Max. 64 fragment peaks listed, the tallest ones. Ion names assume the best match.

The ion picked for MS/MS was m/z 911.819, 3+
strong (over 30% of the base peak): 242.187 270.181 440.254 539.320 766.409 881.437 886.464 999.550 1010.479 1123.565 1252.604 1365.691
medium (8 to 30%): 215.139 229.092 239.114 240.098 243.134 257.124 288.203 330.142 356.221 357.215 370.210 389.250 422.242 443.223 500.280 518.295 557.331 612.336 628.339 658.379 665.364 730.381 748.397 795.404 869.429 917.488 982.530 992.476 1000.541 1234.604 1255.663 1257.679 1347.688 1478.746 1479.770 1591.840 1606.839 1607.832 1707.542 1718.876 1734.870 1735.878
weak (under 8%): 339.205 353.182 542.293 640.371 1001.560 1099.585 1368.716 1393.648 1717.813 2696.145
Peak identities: 288.203 y(2)+ +LR; 389.250 y(3)+ +T; 518.295 y(4)+ +E; 665.364 y(5)+ +F; 766.409 y(6)+ +T; 881.437 y(7)+ +D; 1010.479 y(8)+ +E; 1123.565 y(9)+ +I; 1252.604 y(10)+ +E; 1365.691 y(11)+ +I; 1606.839 y(13)+ +QI; 270.181 b(2)+ +(cam)-VI; 357.215 b(3)+ +S; 557.331 b(5)+ +TV; 658.379 b(6)+ +T; 886.464 b(8)+ +NN; 999.550 b(9)+ +I; 1255.663 b(11)+ +QQ; 500.280 y(4)-H2O+; 748.397 y(6)-H2O+; 992.476 y(8)-H2O+; 1234.604 y(10)-H2O+; 1347.688 y(11)-H2O+; 795.404 y(13)-NH3++; 339.205 b(3)-H2O+; 440.254 b(4)-H2O+; 539.320 b(5)-H2O+; 640.371 b(6)-H2O+; 869.429 b(8)-NH3+; 982.530 b(9)-NH3+; 242.187 a(2)+; 215.139 internal TL; 229.092 internal NN; 243.134 internal IE; 257.124 internal QQ; 330.142 internal TNN; 356.221 internal IIE; 370.210 internal IQQ; 443.223 internal TNNI; 1607.832 y(13)+ isotope
Best candidate: (cam)-VISTVTNNIQQIIEIEDTFETLR (prob. 60%)
Precursor neutral mass: 2732.435 Da

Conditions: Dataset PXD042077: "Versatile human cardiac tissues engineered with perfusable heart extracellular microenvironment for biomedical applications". The sample was sourced from Sus scrofa domesticus. The peptides result from digestion with trypsin. Spectra were acquired by HCD fragmentation; the instrument was Q Exactive HF.